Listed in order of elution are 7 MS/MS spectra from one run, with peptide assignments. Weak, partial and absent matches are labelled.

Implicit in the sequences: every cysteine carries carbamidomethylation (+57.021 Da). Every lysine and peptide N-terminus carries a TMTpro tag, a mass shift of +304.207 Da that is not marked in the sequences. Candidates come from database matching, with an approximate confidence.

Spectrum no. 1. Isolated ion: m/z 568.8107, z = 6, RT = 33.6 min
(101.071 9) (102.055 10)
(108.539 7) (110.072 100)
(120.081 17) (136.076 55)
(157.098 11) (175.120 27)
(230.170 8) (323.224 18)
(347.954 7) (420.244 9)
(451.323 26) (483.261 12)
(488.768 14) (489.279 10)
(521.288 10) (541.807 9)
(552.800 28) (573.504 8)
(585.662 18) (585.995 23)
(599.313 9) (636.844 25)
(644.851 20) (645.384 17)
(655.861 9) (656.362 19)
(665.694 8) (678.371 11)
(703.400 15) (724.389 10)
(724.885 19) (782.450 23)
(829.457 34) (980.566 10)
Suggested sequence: SGPVHHGQVSYISPPIHLDSELERPPVR (confidence 0.90)
Peak annotations: 110.072 (immonium H); 136.076 (immonium Y); 829.457 (y14²⁺); 552.800 (b8²⁺); 175.120 (y1); 636.844 (b10-H2O²⁺); 585.995 (y15³⁺ M+1); 782.450 (b5); 585.662 (y15³⁺); 645.384 (b4); 488.768 (b7²⁺); 483.261 (y12³⁺); 489.279 (y8-H2O²⁺); 102.055 (immonium E); 724.389 (y12²⁺); 101.071 (immonium Q); 541.807 (y9²⁺); 599.313 (y10²⁺); 655.861 (y11²⁺)

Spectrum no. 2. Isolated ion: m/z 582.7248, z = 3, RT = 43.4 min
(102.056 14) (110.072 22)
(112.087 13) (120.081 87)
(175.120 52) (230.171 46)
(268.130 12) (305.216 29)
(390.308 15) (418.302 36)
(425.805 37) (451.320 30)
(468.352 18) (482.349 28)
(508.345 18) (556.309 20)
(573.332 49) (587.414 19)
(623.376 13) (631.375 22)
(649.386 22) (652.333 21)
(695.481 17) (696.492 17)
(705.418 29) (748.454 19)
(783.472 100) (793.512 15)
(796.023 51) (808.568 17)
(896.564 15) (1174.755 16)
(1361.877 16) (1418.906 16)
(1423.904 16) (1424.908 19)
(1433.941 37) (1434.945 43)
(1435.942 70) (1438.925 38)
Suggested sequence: IKIPIPTSLR (confidence 0.99)
Peak annotations: 783.472 (y7); 175.120 (y1); 573.332 (y5); 425.805 (b2²⁺); 418.302 (b1); 305.216 (whole tag); 482.349 (b3²⁺); 556.309 (y5-NH3); 587.414 (b5²⁺); 390.308 (a1); 896.564 (y8); 112.087 (immonium R-NH3)

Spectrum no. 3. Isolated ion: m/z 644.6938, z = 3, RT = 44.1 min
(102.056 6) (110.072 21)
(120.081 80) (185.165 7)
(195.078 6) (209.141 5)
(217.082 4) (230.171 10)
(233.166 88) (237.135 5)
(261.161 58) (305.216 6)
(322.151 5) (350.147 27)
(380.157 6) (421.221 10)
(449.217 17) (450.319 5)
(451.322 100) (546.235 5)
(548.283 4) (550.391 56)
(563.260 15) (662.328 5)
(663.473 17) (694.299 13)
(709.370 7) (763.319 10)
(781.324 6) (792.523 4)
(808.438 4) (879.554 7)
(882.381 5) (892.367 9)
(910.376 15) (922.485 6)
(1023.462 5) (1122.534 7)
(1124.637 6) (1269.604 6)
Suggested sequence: LPEDYSPFEVK (confidence 0.70) or none of these (confidence 0.30)
Peak annotations: 451.322 (y1); 120.081 (immonium F); 550.391 (y2); 709.370 (y9²⁺); 922.485 (b5); 102.056 (immonium E); 305.216 (whole tag)

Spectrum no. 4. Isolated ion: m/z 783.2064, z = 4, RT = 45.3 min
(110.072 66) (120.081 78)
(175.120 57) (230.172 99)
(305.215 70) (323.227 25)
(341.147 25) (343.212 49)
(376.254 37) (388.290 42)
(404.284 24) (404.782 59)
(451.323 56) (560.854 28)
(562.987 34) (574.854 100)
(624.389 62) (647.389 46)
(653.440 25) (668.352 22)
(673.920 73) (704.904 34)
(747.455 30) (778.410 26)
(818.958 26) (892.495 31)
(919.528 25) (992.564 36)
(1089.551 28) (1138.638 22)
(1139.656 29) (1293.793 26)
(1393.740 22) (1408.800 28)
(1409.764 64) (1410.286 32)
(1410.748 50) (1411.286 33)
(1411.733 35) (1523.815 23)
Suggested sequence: AKPNEVVFLDDFGSNLKPAR (confidence 0.99)
Peak annotations: 574.854 (b5²⁺); 120.081 (immonium F); 673.920 (b7²⁺); 305.215 (whole tag); 624.389 (b6²⁺); 404.782 (b2²⁺); 175.120 (y1); 343.212 (y3); 647.389 (y9²⁺); 376.254 (b1); 992.564 (b12²⁺); 704.904 (y10²⁺); 892.495 (y13²⁺); 747.455 (b8²⁺); 1408.800 (y10); 818.958 (y12²⁺); 341.147 (int. PNE); 1523.815 (y11)

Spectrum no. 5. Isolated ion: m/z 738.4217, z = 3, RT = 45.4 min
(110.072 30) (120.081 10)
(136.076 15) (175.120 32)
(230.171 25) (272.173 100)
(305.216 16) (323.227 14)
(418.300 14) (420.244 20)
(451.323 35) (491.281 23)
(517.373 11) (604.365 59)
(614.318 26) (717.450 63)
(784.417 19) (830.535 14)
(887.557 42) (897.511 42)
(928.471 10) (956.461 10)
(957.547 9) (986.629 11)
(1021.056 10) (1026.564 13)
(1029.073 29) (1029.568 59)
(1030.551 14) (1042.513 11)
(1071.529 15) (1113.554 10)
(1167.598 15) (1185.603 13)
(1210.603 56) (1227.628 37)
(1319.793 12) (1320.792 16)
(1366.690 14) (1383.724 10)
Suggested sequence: DALLLGVPAGSNPFREPR (confidence 0.99)
Peak annotations: 272.173 (y2); 717.450 (b4); 604.365 (b3); 1210.603 (y11-NH3); 887.557 (b6); 897.511 (y17²⁺); 1227.628 (y11); 175.120 (y1); 614.318 (y11²⁺); 491.281 (b2); 420.244 (b1); 784.417 (y6-NH3); 305.216 (whole tag); 830.535 (b5); 1366.690 (y13-NH3); 1042.513 (y9-NH3); 986.629 (b7); 1383.724 (y13); 1113.554 (y10-NH3); 120.081 (immonium F)

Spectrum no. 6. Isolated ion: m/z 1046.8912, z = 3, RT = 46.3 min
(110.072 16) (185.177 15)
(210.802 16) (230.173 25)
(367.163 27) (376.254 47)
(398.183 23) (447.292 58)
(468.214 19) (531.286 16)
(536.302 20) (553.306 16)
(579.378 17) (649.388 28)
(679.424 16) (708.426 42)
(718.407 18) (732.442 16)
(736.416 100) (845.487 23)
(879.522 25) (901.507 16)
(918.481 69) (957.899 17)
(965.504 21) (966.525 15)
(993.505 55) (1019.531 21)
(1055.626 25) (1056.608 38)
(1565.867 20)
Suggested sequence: SGSLSPCPPGDTLPWNLPLHEQK (confidence 0.90)
Peak annotations: 736.416 (b5); 993.505 (b7); 708.426 (y3); 649.388 (b4); 367.163 (int. PPGD); 1055.626 (y6); 845.487 (y4); 398.183 (int. PWN); 965.504 (a7); 536.302 (b3); 1565.867 (y10); 468.214 (int. PPGDT); 718.407 (b5-H2O); 579.378 (y2); 110.072 (immonium H)

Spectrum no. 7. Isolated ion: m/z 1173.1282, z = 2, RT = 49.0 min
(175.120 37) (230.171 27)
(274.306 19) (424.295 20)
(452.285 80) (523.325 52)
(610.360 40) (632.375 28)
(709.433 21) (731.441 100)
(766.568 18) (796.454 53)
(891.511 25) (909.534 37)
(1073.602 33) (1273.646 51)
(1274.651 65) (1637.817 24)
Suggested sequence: FASVSLYPSNEDVSLAVSR (confidence 0.99)
Peak annotations: 731.441 (y7); 452.285 (b1); 1274.651 (y12 M+1); 796.454 (b5); 523.325 (b2); 1273.646 (y12); 610.360 (b3); 909.534 (b6); 175.120 (y1); 632.375 (y6); 891.511 (b6-H2O); 709.433 (b4); 424.295 (a1)

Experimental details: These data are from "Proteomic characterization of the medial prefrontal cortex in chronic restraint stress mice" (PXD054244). Origin (species): Mus musculus. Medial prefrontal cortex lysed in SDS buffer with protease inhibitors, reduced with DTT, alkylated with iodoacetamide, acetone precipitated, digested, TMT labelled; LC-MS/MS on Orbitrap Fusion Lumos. Sample conditions: material: medial prefrontal cortex. Peptides were produced with trypsin as the protease. Spectrometer: Orbitrap Fusion Lumos.